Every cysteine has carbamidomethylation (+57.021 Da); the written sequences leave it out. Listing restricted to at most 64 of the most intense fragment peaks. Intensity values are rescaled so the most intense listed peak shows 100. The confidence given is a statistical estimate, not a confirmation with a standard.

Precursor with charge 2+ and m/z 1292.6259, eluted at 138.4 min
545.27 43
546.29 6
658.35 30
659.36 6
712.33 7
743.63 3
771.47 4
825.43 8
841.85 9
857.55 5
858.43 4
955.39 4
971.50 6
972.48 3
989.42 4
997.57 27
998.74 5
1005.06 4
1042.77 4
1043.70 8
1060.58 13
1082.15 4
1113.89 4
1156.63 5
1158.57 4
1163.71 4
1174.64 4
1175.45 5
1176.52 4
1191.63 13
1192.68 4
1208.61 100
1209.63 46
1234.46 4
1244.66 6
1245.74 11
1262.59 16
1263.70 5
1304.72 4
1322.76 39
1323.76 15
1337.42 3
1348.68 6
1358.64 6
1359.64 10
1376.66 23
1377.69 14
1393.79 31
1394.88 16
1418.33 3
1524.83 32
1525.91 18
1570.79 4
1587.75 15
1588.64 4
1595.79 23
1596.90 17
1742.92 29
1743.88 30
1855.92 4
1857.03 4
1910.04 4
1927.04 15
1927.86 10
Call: SMADNPIIFAMANPNPEIIPDDAK
Confidence in the match: 0.90
Alternatives: n/a
Elemental formula: C113H178N28O37S2
Matched intensity: 90%
Bonds covered: 11 of 23
Precursor neutral mass: 2583.237 Da
Residues the ladder does not order: S1-I7, P14-N15, P16-E17, P20-K24
Matched peaks: y5 (545.27); y6 (658.35); y7 (771.47); y9 (997.57); y11 (1208.61); y12 (1322.76); y13 (1393.79); y14 (1524.83); y15 (1595.79); y16 (1742.92); y17 (1855.92); b9 (989.42); b10 (1060.58); b11 (1191.63); b12 (1262.59); b13 (1376.66); b15 (1587.75); b18 (1927.04); y12-18 (1304.72); b7-17 (712.33); b8-17 (825.43); b9-18 (971.50); b12-18 (1244.66); b12-17 (1245.74); b13-18 (1358.64); b13-17 (1359.64); b15-17 (1570.79); b18-17 (1910.04); a11 (1163.71); a13 (1348.68); y5 isotope (546.29); y6 isotope (659.36); y9 isotope (998.74); b11 isotope (1192.68); y11 isotope (1209.63); b12 isotope (1263.70); y12 isotope (1323.76); b13 isotope (1377.69); y13 isotope (1394.88); y14 isotope (1525.91); b15 isotope (1588.64); y15 isotope (1596.90); y16 isotope (1743.88); y17 isotope (1857.03); b18 isotope (1927.86)

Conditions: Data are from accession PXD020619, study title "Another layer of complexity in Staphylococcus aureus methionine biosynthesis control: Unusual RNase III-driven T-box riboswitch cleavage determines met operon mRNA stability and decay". Organism of origin: Staphylococcus aureus subsp. aureus str. Newman. Peptides were generated by digestion with trypsin. Fragment ions were generated by CID. MS2 resolution: low (0.5 m/z tolerance).